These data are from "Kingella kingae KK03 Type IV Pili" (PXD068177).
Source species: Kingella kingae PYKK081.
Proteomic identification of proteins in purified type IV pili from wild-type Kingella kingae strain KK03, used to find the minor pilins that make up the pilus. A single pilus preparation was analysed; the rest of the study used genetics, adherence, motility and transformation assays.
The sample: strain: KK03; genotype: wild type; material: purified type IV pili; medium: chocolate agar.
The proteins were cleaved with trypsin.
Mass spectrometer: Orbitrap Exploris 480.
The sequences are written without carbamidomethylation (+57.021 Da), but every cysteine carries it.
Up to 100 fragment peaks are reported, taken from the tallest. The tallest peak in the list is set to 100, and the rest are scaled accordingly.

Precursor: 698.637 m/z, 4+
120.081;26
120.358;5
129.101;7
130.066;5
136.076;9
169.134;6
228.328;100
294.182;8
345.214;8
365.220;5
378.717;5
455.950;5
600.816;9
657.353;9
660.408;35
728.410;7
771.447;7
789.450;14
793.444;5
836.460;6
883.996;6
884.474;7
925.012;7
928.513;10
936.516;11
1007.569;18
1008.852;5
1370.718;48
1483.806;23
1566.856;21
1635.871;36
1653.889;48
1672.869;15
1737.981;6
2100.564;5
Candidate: DSVLRHHLNQLGLTSIAFEPVVAFK [probable, 90%]
Modified residues: none; Calculated mass: 2790.5181 Da; Cleavages seen: 11 of 24; Source protein: Outer membrane protein NMB0088 (NCTC10529_00074, A0AAX2J1U1); Location: 141-165; Organism: Kingella kingae; Order taken from the database: D1-Q10, T14-S15, P20-V22, F24-K25
Fragment assignments:
- 294.182: y2
- 365.220: y3
- 660.408: y6
- 789.450: y7
- 936.516: y8
- 1007.569: y9
- 600.816: b10^2
- 657.353: b11^2
- 1370.718: b12
- 1483.806: b13
- 836.460: b15^2
- 928.513: b17^2
- 129.101: y1-H2O
- 771.447: y7-H2O
- 1566.856: b14-H2O
- 1653.889: b15-H2O
- 883.996: b16-H2O^2
- 884.474: b16-NH3^2
- 120.081: imm(F)